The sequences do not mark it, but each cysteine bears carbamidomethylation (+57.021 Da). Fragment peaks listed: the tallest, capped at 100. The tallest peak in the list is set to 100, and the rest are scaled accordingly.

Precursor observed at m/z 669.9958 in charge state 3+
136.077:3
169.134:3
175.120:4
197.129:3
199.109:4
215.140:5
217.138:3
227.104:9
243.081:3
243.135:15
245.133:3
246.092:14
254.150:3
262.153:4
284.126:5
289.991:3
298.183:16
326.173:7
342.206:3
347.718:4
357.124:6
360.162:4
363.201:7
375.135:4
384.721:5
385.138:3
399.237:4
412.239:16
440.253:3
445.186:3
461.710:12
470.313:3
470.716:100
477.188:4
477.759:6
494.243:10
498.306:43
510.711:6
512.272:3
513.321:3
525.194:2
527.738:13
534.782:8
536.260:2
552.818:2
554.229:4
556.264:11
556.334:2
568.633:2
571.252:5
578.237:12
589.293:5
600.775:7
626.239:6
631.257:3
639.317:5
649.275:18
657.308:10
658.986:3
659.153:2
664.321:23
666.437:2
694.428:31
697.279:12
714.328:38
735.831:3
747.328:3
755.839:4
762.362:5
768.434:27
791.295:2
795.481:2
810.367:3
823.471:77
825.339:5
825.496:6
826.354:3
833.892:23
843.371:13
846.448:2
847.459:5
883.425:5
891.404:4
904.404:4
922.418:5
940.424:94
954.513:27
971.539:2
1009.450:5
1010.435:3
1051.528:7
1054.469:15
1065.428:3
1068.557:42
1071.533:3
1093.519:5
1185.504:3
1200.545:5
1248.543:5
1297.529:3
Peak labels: 136.077: imm Y, 169.134: int. VP-CO, 175.120: y1, 197.129: int. VP, 199.109: int. PE-CO, 215.140: int. LE-CO, 227.104: int. PE, 243.135: int. LE, 246.092: int. MN, 262.153: y2, 284.126: int. PEG, 298.183: b5++, 326.173: int. EVP, 342.206: int. LEV, 347.718: b6++, 357.124: int. EMN-H2O, 360.162: int. VEM, 363.201: y3, 375.135: int. EMN, 399.237: b3, 412.239: b7++, 461.710: y8-H2O++, 470.313: a4, 470.716: y8++, 477.759: b8++, 494.243: y4, 498.306: b4, 527.738: y9++, 534.782: b9++, 639.317: b11-NH3++, 657.308: y5, 664.321: precursor-NH3+++, 666.437: a6, 694.428: b6, 714.328: y6, 747.328: y13-NH3++, 755.839: y13++, 795.481: a7, 823.471: b7, 843.371: y7, 922.418: y8-H2O, 940.424: y8, 954.513: b8, 1051.528: b9-NH3, 1054.469: y9, 1068.557: b9, 1185.504: y10, 1297.529: y11-NH3
Peptide matches:
  RLEVPVEMNPEGYMTSR | near certain, 99%
Molecular formula: C85H138N24O28S2 | Calculated monoisotopic mass: 2006.9554 Da | Share of listed intensity explained: 73% | Bonds covered: 14 of 16 | Protein's organism: Homo sapiens | Observed mass: 2006.966 Da | Order taken from the database: R1-E3

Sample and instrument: The sample analysed here came from Homo sapiens. Fragmentation type: HCD.